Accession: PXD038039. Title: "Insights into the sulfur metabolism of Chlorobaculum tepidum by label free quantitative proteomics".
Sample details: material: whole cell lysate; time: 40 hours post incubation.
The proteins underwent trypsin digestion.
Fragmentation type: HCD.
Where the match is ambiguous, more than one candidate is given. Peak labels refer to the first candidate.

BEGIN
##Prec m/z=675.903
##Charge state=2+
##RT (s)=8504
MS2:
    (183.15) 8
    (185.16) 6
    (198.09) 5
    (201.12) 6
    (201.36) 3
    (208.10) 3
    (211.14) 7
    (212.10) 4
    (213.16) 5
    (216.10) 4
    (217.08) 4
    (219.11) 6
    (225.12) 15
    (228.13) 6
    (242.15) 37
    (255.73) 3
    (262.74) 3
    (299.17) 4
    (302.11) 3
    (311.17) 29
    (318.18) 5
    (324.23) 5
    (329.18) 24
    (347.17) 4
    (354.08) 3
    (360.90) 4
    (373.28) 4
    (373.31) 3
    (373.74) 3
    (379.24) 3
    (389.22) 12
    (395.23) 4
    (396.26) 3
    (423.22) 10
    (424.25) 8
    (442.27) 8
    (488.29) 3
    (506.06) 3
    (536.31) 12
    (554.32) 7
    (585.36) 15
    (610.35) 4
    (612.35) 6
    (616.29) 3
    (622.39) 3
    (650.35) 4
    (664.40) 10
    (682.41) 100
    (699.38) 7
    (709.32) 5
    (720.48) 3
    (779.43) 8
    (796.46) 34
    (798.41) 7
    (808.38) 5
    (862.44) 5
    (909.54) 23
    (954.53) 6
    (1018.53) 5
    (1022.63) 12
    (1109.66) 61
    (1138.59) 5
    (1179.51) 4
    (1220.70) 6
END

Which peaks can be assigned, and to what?
m/z 373.28: y3
m/z 585.36: y5
m/z 682.41: y6
m/z 796.46: y7
m/z 909.54: y8
m/z 1022.63: y9
m/z 1109.66: y10
m/z 242.15: b2
m/z 329.18: b3
m/z 442.27: b4
m/z 664.40: y6-H2O
m/z 779.43: y7-NH3
m/z 1220.70: y11-NH3
m/z 610.35: y11-H2O²⁺
m/z 225.12: b2-NH3
m/z 311.17: b3-H2O
m/z 424.25: b4-H2O
m/z 198.09: internal QS-H2O
m/z 201.12: internal SI
m/z 212.10: internal NP
m/z 216.10: internal QS
m/z 228.13: internal IN
m/z 423.22: internal PPDL
m/z 536.31: internal PPDLL

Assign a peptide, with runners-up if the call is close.
IQSIINPPDLLK
ID confidence: firm, 99%

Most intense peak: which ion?
The peak at m/z 682.41 is assigned to y6, which represents the last 6 residues (PPDLLK), charge 1+.

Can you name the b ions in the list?
b2, b3 and b4.